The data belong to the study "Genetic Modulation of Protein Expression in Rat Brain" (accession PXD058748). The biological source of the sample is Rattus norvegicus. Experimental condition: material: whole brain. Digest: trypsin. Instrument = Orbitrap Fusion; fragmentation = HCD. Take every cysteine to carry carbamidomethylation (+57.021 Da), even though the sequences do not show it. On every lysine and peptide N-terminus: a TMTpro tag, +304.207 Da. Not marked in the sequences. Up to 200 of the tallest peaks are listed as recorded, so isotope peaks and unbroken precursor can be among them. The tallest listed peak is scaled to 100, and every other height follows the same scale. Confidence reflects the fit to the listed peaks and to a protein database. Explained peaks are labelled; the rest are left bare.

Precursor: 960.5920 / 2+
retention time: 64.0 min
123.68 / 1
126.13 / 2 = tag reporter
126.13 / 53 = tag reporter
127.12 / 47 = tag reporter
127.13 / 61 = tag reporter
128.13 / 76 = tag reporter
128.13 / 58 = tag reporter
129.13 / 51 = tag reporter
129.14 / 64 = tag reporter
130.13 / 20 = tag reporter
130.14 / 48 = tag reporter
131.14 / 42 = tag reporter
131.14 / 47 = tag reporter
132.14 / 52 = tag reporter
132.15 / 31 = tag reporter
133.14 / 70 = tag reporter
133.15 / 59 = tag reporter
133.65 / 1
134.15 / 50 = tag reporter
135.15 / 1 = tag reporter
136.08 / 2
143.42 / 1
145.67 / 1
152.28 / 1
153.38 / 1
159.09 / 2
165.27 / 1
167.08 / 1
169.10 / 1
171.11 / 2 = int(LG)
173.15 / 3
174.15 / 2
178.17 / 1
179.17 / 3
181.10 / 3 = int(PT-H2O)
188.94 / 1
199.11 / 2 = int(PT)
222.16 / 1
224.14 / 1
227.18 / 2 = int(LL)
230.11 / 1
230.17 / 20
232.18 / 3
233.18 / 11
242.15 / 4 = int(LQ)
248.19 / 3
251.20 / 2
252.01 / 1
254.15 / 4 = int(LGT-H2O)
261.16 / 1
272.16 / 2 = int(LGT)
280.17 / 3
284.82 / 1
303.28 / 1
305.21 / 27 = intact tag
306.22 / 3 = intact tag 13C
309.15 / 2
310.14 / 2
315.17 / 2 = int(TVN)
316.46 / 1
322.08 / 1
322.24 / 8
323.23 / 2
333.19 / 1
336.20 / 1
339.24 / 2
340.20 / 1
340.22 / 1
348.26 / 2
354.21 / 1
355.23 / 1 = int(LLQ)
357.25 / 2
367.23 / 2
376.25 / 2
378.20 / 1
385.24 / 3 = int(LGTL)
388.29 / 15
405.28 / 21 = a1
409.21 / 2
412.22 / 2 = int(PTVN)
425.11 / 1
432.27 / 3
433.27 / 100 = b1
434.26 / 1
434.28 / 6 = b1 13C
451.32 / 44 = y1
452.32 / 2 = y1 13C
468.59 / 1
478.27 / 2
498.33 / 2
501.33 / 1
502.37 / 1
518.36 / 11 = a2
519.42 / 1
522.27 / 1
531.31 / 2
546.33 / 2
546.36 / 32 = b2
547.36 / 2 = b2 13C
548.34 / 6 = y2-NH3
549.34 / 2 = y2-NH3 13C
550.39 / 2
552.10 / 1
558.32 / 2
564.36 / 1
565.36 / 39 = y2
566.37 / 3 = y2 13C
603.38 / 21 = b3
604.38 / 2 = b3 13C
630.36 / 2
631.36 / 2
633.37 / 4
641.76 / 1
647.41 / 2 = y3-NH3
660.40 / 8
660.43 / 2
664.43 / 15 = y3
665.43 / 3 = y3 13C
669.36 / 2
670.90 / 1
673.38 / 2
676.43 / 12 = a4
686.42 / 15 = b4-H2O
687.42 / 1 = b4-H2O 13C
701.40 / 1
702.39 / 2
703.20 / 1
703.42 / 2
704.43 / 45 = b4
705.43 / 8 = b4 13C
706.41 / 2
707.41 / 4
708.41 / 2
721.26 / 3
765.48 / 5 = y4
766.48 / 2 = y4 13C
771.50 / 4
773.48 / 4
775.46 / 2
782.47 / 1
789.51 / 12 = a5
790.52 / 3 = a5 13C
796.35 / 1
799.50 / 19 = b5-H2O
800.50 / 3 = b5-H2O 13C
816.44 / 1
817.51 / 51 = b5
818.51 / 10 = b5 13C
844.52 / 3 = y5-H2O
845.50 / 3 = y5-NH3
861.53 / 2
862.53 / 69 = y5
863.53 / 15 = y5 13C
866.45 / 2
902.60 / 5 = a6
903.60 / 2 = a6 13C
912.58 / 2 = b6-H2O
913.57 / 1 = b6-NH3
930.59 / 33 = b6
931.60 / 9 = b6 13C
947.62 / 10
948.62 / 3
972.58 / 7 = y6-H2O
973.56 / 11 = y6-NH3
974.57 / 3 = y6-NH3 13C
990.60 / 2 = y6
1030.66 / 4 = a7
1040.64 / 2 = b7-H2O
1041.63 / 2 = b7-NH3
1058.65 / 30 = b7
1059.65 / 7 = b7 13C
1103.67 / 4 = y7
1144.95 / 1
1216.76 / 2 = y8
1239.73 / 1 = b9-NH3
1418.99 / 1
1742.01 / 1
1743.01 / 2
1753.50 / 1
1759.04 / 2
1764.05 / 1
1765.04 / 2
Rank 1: QLGTLLQPTVNK [confident]
Mods: only the fixed ones | Calculated monoisotopic mass: 1919.1701 Da | Cleavages seen: 11 of 11 | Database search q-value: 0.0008 | From protein: Potassium/sodium hyperpolarization-activated cyclic nucleotide-gated channel 3 (Hcn3, Q9JKA8) | Residues: 47-58 | Species: Rattus norvegicus | Measured neutral mass: 1919.169 Da | Stretches of unproven order: none